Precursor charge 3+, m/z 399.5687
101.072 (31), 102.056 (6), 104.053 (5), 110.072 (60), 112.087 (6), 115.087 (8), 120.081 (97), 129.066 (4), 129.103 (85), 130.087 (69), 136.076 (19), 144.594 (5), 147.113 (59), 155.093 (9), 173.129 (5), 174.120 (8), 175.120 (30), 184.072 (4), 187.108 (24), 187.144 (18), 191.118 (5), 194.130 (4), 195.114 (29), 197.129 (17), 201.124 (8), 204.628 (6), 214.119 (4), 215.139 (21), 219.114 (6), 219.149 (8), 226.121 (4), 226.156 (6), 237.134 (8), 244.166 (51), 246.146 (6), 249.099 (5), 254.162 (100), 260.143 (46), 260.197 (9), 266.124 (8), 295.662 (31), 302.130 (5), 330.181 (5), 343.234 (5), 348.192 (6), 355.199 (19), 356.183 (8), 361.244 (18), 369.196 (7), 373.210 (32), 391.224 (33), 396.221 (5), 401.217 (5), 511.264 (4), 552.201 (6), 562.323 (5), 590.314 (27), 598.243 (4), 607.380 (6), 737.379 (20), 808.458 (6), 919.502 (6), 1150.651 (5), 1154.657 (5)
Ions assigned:
mz,ion
101.072,imm(Q)
110.072,imm(H)
112.087,imm(R-NH3)
120.081,imm(F)
129.103,y1-H2O
130.087,y1-NH3
147.113,y1
173.129,internal VT-CO
187.108,b3-H2O(2+)
187.144,internal TI-CO
191.118,internal AF-CO
197.129,internal TI-H2O
201.124,internal VT
215.139,internal TI
219.114,internal AF
237.134,b2-NH3
254.162,b2
260.143,b4(2+)
260.197,y2
266.124,internal HQ
295.662,b5(2+)
330.181,internal FVT-H2O
343.234,y3-H2O
348.192,internal FVT
361.244,y3
369.196,b6(2+)
373.210,b3-H2O
391.224,b3
562.323,a5
590.314,b5
607.380,y5
737.379,b6
919.502,b8-H2O
Best hit: RPHQAFVTIK
How sure: near certain
Chemical formula: C55H89N17O13
Monoisotopic mass: 1195.6826 Da
Intensity explained: 75%
Bond coverage: 8 of 9
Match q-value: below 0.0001
Protein: Oligosaccharyltransferase subunit ribophorin II (NCU11248, A7UW84)
Residues: 75-84
Measured neutral mass: 1195.684 Da

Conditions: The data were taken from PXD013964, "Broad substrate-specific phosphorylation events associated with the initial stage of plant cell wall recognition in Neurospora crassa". The origin of the sample is Neurospora crassa. Sample conditions: strain: FGSC 2489; genotype: wild type; medium: Vogel's salts, pre-grown on 2% sucrose; treatment: D-xylose; dose: 2 mM; time: 2 minute. Digested with trypsin. What were the spectra measured on? Q Exactive.